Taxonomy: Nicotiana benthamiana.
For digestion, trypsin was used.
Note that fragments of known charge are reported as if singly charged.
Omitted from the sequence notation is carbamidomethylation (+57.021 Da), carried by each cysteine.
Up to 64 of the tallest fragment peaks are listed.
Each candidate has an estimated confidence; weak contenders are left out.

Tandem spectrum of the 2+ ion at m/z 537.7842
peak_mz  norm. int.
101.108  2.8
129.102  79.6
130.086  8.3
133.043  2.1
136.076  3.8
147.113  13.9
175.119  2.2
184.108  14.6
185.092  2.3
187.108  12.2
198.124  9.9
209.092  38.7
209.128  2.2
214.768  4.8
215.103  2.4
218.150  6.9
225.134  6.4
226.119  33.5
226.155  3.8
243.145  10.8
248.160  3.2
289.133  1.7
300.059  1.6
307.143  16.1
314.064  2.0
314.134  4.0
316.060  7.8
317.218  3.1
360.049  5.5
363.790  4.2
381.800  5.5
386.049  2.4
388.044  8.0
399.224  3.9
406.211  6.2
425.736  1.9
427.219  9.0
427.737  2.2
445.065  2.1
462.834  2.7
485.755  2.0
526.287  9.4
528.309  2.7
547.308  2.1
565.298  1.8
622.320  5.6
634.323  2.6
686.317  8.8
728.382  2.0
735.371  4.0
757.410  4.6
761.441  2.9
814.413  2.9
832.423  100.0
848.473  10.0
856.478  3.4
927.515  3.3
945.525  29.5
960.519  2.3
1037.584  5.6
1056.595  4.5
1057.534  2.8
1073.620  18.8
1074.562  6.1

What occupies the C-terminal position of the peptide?
K, that is, lysine.

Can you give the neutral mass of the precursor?
The expression (m/z − 1.00728) × 2 evaluates to 1073.554 Da.

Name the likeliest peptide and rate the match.
NKPTDIVCK
Assignment confidence: 0.99
Runners-up: none

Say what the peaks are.
101.108 = immonium K, 129.102 = y1-H2O, 130.086 = y1-NH3, 133.043 = immonium C(cam), 147.113 = y1, 225.134 = b2-H2O, 226.119 = b2-NH3, 243.145 = b2, 289.133 = y2-H2O, 307.143 = y2, 314.134 = int. PTD, 406.211 = y3, 427.219 = int. PTDI, 526.287 = int. PTDIV, 634.323 = y5, 686.317 = int. PTDIVC, 735.371 = y6, 814.413 = y7-H2O, 832.423 = y7, 960.519 = y8, 1074.562 = prec

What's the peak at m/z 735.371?
At m/z 735.371: y6, corresponding to the last 6 residues (TDIVCK), charge 1+.

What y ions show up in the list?
y1, y2, y3, y5, y6, y7 and y8.